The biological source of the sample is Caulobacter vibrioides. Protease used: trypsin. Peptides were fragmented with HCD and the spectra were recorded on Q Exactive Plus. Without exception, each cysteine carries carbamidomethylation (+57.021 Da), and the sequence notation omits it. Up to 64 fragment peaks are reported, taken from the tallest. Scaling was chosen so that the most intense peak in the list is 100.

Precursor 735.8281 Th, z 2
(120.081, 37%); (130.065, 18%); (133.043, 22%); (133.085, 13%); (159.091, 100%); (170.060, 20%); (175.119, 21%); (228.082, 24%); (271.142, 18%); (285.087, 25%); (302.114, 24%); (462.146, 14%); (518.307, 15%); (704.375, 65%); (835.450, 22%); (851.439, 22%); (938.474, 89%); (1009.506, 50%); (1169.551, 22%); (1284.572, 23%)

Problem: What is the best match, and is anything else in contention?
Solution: WDCASFGEVMLR
Assignment confidence: almost certain

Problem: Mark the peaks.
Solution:
imm F: 120.081
imm C(cam): 133.043
imm W: 159.091
y1: 175.119
b2: 302.114
b3: 462.146
y4: 518.307
y6: 704.375
y7: 851.439
y8: 938.474
y9: 1009.506
y10: 1169.551
y11: 1284.572

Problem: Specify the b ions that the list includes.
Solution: b2 and b3.